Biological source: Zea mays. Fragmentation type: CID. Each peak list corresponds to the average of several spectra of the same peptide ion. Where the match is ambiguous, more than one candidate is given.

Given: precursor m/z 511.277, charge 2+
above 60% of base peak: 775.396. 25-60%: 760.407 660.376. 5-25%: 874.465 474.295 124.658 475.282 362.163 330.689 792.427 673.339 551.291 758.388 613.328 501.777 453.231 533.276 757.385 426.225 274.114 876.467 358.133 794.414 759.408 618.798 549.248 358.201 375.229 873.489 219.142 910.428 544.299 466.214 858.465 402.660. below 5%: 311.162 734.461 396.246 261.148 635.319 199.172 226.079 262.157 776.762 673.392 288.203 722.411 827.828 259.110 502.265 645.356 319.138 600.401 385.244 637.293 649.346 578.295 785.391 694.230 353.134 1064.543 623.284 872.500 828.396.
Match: FVDWVLSR
Confidence: 0.99
Could also be: none
PTMs: none
Share of listed intensity explained: 41%
Bonds covered: 5 of 7
Fragment assignments:
y6 775.396
y5 660.376
y7 874.465
y4 474.295
b3 362.163
y5(2+) 330.689
y6-H2O 757.385
y3-NH3 358.201
y3 375.229
a2 219.142
precursor-H2O(2+) 502.265